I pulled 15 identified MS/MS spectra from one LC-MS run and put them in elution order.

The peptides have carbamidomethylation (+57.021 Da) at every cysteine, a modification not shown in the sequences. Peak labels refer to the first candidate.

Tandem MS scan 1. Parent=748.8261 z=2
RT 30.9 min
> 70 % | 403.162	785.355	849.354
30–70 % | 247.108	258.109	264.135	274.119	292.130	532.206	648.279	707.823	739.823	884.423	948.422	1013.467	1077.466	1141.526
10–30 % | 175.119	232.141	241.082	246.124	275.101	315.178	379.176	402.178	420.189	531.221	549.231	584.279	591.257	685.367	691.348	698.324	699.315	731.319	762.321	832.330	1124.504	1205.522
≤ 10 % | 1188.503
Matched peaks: 175.119 is y1 | 232.141 is y2 | 379.176 is y3 | 591.257 is y5 | 648.279 is y6 | 762.321 is y7 | 849.354 is y8 | 948.422 is y9 | 1077.466 is y10 | 1205.522 is y11 | 292.130 is b2 | 420.189 is b3 | 549.231 is b4 | 315.178 is y3-CH4SO | 584.279 is y6-CH4SO | 698.324 is y7-CH4SO | 785.355 is y8-CH4SO | 832.330 is y8-NH3 | 884.423 is y9-CH4SO | 1013.467 is y10-CH4SO | 1141.526 is y11-CH4SO | 1188.503 is y11-NH3 | 274.119 is b2-H2O | 275.101 is b2-NH3 | 402.178 is b3-H2O | 403.162 is b3-NH3 | 531.221 is b4-H2O | 532.206 is b4-NH3 | 264.135 is a2 | 739.823 is precursor-H2O^2+ | 258.109 is QE internal
Call: QYQEVSNGPDM[Oxidation]GR
Estimated probability: 0.99
Next best: none close
Theoretical neutral mass: 1495.6362 Da | Explained intensity: 83% | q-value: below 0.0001

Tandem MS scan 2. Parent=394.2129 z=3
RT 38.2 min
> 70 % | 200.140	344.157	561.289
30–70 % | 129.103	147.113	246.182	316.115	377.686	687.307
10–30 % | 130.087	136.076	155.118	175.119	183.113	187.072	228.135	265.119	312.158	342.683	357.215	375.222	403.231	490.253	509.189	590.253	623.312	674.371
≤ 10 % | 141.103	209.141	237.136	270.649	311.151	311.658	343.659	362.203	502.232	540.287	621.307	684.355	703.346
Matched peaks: 175.119 is y1 | 403.231 is y3 | 540.287 is y4 | 270.649 is y4^2+ | 703.346 is y5 | 237.136 is b2 | 209.141 is a2 | 136.076 is imm Y
Call: HVLQYHIDR
Estimated probability: 0.90
Next best: none close
Theoretical neutral mass: 1179.6149 Da | Explained intensity: 9% | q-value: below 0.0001
Likely also present: NLADEVK (2+, m/z 394.71): 147.113 is y1 | 228.135 is b2 | 246.182 is y2 | 375.222 is y3 | 490.253 is y4 | 561.289 is y5 | 674.371 is y6

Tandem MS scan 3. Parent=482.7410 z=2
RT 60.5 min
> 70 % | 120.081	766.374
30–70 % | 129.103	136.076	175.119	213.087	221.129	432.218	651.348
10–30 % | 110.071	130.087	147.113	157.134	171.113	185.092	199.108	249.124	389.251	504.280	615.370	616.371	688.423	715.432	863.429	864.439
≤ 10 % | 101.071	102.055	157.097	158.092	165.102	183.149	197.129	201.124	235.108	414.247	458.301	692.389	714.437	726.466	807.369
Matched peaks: 175.119 is y1 | 389.251 is y3 | 504.280 is y4 | 651.348 is y5 | 766.374 is y6 | 863.429 is y7 | 432.218 is y7^2+ | 199.108 is b2 | 158.092 is y1-NH3 | 171.113 is a2 | 185.092 is PD-CO internal | 213.087 is PD internal | 120.081 is imm F
Call: TPDFDITR
Estimated probability: 0.99
Next best: none close
Theoretical neutral mass: 963.4662 Da | Explained intensity: 53% | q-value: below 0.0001 | Protein match: Arb2 domain-containing protein (A0A8R2APQ7)

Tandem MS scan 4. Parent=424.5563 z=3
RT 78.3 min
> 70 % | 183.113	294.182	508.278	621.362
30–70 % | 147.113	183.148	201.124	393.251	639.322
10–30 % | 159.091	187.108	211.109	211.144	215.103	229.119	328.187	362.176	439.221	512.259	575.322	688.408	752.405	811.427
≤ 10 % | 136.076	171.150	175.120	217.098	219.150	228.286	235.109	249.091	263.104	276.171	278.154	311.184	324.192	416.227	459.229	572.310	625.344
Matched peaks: 147.113 is y1 | 512.259 is y4 | 625.344 is y5 | 811.427 is y6 | 263.104 is b2 | 362.176 is b3 | 235.109 is a2 | 159.091 is imm W
Call: FDVVWLHNNK
Estimated probability: 0.90
Next best: none close
Theoretical neutral mass: 1270.6459 Da | Explained intensity: 14% | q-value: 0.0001

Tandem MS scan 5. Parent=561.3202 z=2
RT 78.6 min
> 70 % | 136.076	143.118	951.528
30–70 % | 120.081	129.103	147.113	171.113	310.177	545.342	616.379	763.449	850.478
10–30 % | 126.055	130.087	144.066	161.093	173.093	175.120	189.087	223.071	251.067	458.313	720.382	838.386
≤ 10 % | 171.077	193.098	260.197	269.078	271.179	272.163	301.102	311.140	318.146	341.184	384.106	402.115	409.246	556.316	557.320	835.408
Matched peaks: 175.120 is y1 | 458.313 is y4 | 545.342 is y5 | 616.379 is y6 | 763.449 is y7 | 850.478 is y8 | 951.528 is y9 | 171.113 is b2 | 272.163 is b3 | 271.179 is y2-NH3 | 341.184 is b4-H2O | 143.118 is a2 | 161.093 is TS-CO internal | 171.077 is TS-H2O internal | 189.087 is TS internal | 120.081 is imm F
Call: AVTSFASGIIR
Estimated probability: 0.99
Next best: none close
Theoretical neutral mass: 1120.6241 Da | Explained intensity: 57% | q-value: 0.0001 | Protein match: NAD-dependent epimerase/dehydratase domain-containing protein (101740633, A0A8R2AJM4)

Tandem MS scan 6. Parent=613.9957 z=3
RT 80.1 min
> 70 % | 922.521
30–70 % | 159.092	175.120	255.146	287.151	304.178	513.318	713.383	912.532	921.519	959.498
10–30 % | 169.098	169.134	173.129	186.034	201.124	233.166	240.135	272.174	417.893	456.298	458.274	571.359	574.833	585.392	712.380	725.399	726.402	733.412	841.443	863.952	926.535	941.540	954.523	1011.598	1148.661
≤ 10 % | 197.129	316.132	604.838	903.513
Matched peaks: 175.120 is y1 | 458.274 is y4 | 571.359 is y5 | 912.532 is y8 | 1011.598 is y9 | 1148.661 is y10 | 574.833 is y10^2+ | 713.383 is y12^2+ | 863.952 is y15^2+ | 201.124 is b2 | 173.129 is a2
Call: LSDVNYHVNNLLSPVR
Estimated probability: 0.95
Next best: none close
Theoretical neutral mass: 1838.9639 Da | Explained intensity: 28% | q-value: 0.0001 | Protein match: Fatty acid synthase (A0A8R2R2F9)

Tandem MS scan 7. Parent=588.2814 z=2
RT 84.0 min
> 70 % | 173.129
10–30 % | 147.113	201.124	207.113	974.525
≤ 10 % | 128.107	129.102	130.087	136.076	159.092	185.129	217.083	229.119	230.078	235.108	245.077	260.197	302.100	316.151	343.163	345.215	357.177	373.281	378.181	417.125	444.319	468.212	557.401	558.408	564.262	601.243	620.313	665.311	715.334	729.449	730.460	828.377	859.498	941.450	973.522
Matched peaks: 147.113 is y1 | 378.181 is y3 | 564.262 is y4 | 665.311 is y5 | 828.377 is y6 | 941.450 is y7 | 235.108 is b2 | 129.102 is y1-H2O | 130.087 is y1-NH3 | 201.124 is y2-NH3 | 207.113 is a2 | 136.076 is imm Y | 159.092 is imm W
Call: SFLYTWCAK
Estimated probability: 0.99
Next best: none close
Theoretical neutral mass: 1174.5481 Da | Explained intensity: 31% | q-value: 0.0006 | Protein match: RNA helicase (100101216, A5JPM0)

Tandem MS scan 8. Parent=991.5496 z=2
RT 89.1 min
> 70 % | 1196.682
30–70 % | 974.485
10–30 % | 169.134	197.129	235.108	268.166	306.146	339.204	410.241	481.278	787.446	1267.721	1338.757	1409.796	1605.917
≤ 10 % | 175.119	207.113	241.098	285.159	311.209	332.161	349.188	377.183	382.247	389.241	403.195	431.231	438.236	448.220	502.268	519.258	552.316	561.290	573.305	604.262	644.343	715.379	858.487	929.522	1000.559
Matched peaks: 175.119 is y1 | 787.446 is y7 | 858.487 is y8 | 929.522 is y9 | 1000.559 is y10 | 1196.682 is y12 | 1267.721 is y13 | 1338.757 is y14 | 1409.796 is y15 | 1605.917 is y17 | 235.108 is b2 | 306.146 is b3 | 377.183 is b4 | 573.305 is b6 | 644.343 is b7 | 715.379 is b8 | 207.113 is a2 | 349.188 is a4 | 169.134 is PV-CO internal | 197.129 is PV internal | 268.166 is APV internal | 339.204 is AAPV internal | 410.241 is PVAAA internal
Call: YAAAPVAAAPVAAAPAPIYAR
Estimated probability: 0.99
Next best: none close
Theoretical neutral mass: 1981.0785 Da | Explained intensity: 77% | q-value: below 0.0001 | Protein match: Putative cuticle protein (BmorCPR68, C0H6R0)

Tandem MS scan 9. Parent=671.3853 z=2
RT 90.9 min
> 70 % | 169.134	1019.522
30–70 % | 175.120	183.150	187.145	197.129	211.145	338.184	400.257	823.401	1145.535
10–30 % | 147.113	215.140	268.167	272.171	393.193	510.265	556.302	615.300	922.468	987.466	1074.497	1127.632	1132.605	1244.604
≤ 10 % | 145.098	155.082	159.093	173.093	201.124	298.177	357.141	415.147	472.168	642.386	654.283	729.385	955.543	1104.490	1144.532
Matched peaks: 147.113 is y1 | 400.257 is y4 | 642.386 is y6 | 955.543 is y9 | 1127.632 is y11 | 215.140 is b2 | 197.129 is b2-H2O | 298.177 is b3-H2O | 187.145 is a2 | 268.167 is IPG internal
Call: TITAAEIEIPGVK
Estimated probability: 0.90
Next best: none close
Theoretical neutral mass: 1340.7551 Da | Explained intensity: 26% | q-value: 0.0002 | Protein match: Ig-like domain-containing protein (A0A8R2LVD1)

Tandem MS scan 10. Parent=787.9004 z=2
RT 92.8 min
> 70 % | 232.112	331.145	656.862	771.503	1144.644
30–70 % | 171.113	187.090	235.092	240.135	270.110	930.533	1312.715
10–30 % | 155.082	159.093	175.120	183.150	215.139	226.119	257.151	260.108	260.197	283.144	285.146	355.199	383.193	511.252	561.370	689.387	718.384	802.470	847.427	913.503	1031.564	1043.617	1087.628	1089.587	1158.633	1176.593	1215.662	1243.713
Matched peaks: 260.197 is y2 | 689.387 is y6 | 802.470 is y7 | 930.533 is y8 | 1043.617 is y9 | 1158.633 is y10 | 1215.662 is y11 | 1312.715 is y12 | 656.862 is y12^2+ | 913.503 is y8-NH3 | 235.092 is a2 | 270.110 is PGD internal | 383.193 is PGDI internal | 511.252 is PGDIQ internal
Call: MMPGDIQLENSVLK
Estimated probability: 0.99
Next best: none close
Theoretical neutral mass: 1573.7844 Da | Explained intensity: 33% | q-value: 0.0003
Likely also present: AVCVGGCVPITTLVK (2+, m/z 787.43): 171.113 is b2 | 331.145 is b3 | 771.503 is y7 | 1087.628 is y10 | 1144.644 is y11 | 1243.713 is y12

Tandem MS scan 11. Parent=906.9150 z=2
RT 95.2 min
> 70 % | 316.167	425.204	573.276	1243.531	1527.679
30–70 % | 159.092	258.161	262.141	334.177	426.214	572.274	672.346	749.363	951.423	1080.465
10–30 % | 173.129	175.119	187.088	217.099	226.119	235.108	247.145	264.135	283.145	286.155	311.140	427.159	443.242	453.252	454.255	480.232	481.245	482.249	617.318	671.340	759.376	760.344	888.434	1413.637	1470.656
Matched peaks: 175.119 is y1 | 749.363 is y5 | 951.423 is y7 | 1080.465 is y8 | 1243.531 is y9 | 1413.637 is y11 | 1470.656 is y12 | 1527.679 is y13 | 286.155 is b2 | 258.161 is a2 | 334.177 is GIY internal | 159.092 is imm W
Call: VWGGGIYESDYFYTR
Estimated probability: 0.99
Next best: none close
Theoretical neutral mass: 1811.8155 Da | Explained intensity: 37% | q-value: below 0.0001 | Protein match: beta-mannosidase (A0A8R1WI97)

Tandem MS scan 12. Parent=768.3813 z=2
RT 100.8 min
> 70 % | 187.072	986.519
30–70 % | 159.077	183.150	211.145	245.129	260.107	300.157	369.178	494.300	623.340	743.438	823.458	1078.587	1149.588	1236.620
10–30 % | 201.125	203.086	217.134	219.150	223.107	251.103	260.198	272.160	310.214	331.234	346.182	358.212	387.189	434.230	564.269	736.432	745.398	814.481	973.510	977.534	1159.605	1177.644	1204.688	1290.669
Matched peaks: 260.198 is y2 | 331.234 is y3 | 494.300 is y4 | 623.340 is y5 | 736.432 is y6 | 823.458 is y7 | 986.519 is y8 | 1149.588 is y9 | 1236.620 is y10 | 187.072 is b2 | 300.157 is b3 | 387.189 is b4 | 369.178 is b4-H2O | 159.077 is a2 | 272.160 is a3 | 201.125 is LS internal | 223.107 is SY-CO internal | 251.103 is SY internal
Call: DALSYYSIEYAIK
Estimated probability: 0.90
Next best: none close
Theoretical neutral mass: 1534.7555 Da | Explained intensity: 58% | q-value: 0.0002 | Protein match: Chitinase-related protein 1 (BmChiR1, Q9BLI6)

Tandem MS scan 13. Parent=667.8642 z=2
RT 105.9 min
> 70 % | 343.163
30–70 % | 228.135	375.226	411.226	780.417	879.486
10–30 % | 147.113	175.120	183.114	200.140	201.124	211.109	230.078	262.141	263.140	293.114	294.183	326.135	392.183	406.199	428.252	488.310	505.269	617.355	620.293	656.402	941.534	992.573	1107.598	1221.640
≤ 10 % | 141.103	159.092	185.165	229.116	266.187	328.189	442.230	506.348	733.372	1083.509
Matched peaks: 147.113 is y1 | 262.141 is y2 | 375.226 is y3 | 488.310 is y4 | 617.355 is y5 | 780.417 is y6 | 879.486 is y7 | 992.573 is y8 | 1107.598 is y9 | 1221.640 is y10 | 228.135 is b2 | 343.163 is b3 | 211.109 is b2-NH3 | 326.135 is b3-NH3 | 200.140 is a2 | 230.078 is ND internal | 263.140 is VY internal | 293.114 is YE internal | 328.189 is DIV internal | 392.183 is VYE internal | 406.199 is YEI internal | 442.230 is NDIV internal | 505.269 is IVYE internal
Call: LNDIVYEILDK
Estimated probability: 0.99
Next best: none close
Theoretical neutral mass: 1333.7129 Da | Explained intensity: 74% | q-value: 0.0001

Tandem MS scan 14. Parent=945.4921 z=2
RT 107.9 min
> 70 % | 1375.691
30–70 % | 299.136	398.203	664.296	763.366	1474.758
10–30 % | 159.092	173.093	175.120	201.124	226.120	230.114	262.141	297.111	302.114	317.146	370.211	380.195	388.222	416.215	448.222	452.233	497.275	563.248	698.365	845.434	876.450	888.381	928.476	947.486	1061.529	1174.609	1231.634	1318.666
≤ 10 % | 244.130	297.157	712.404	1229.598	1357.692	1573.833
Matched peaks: 262.141 is y2 | 448.222 is y3 | 563.248 is y4 | 664.296 is y5 | 763.366 is y6 | 876.450 is y7 | 947.486 is y8 | 1061.529 is y9 | 1174.609 is y10 | 1231.634 is y11 | 1318.666 is y12 | 1375.691 is y13 | 1474.758 is y14 | 1573.833 is y15 | 173.093 is b2 | 230.114 is b3 | 317.146 is b4 | 416.215 is b5 | 244.130 is y2-H2O | 299.136 is b4-H2O | 398.203 is b5-H2O | 497.275 is b6-H2O | 388.222 is a5 | 201.124 is VT internal | 302.114 is DW internal | 159.092 is imm W
Call: TAGSVVGSGLNALVTDWDK
Estimated probability: 0.90
Next best: none close
Theoretical neutral mass: 1888.9531 Da | Explained intensity: 78% | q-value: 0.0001 | Protein match: AAA+ ATPase domain-containing protein (A0A8R2QVU5)

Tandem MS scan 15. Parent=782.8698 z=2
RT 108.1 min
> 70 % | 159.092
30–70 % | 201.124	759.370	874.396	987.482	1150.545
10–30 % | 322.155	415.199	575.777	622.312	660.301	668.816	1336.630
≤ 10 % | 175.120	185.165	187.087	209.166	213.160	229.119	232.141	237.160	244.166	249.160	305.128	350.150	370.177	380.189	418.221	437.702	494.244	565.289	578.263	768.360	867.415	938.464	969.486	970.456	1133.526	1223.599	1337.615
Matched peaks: 175.120 is y1 | 232.141 is y2 | 418.221 is y3 | 565.289 is y4 | 622.312 is y5 | 759.370 is y6 | 380.189 is y6^2+ | 874.396 is y7 | 437.702 is y7^2+ | 987.482 is y8 | 494.244 is y8^2+ | 1150.545 is y9 | 575.777 is y9^2+ | 1336.630 is y10 | 668.816 is y10^2+ | 229.119 is b2 | 415.199 is b3 | 578.263 is b4 | 970.456 is y8-NH3 | 1133.526 is y9-NH3 | 660.301 is y10-NH3^2+ | 201.124 is a2 | 322.155 is WY-CO internal | 350.150 is WY internal | 159.092 is imm W
Call: DIWYLDHGFWGR
Estimated probability: 0.99
Next best: none close
Theoretical neutral mass: 1563.7259 Da | Explained intensity: 89% | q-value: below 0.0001

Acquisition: The biological material was derived from Bombyx mori. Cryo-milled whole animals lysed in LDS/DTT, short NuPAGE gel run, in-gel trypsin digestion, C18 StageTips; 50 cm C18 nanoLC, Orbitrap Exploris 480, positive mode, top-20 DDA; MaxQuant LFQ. Conditions of this sample: material: whole animal; time: pupa, day 3 post-pupation; stage: pupa. Cleaved with trypsin. Spectra from Orbitrap Exploris 480, fragmentation method HCD.